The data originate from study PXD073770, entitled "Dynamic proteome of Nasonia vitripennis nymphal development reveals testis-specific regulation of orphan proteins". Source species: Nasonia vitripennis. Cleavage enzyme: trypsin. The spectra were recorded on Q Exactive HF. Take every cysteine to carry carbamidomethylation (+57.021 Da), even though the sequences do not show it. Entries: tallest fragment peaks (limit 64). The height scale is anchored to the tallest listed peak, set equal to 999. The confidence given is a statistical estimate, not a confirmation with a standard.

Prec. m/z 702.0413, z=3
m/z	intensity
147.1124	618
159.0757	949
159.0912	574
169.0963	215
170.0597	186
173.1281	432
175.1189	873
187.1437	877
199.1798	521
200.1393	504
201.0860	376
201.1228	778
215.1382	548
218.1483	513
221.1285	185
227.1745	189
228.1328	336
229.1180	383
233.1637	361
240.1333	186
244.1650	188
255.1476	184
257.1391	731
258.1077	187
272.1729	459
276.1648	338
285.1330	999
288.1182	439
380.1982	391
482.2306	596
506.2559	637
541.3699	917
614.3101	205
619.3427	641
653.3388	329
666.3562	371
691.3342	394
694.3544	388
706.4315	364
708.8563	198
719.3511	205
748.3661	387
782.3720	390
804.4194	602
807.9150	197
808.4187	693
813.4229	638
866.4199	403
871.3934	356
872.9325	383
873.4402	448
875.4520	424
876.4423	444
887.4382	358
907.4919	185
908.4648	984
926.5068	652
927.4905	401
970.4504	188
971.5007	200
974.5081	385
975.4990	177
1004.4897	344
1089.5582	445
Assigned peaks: 147.1124: y1, 200.1393: y2-H2O, 201.1228: y2-NH3, 218.1483: y2, 257.1391: a2, 285.1330: b2, 541.3699: y5, 719.3511: b6, 782.3720: b13 2+, 866.4199: b7, 887.4382: b15 2+, 907.4919: y8, 975.4990: y17-NH3 2+
Suggested sequence: HFIGTYFLAFHNDPILAK
Match probability: 0.90
Other contenders: nothing close
PTMs: none
Elemental formula: C103H146N24O24
Precursor mass error: +3.7 ppm
Explained intensity: 24%
Bond coverage: 8 of 17
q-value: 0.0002
Organism: Nasonia vitripennis
Neutral mass: 2103.102 Da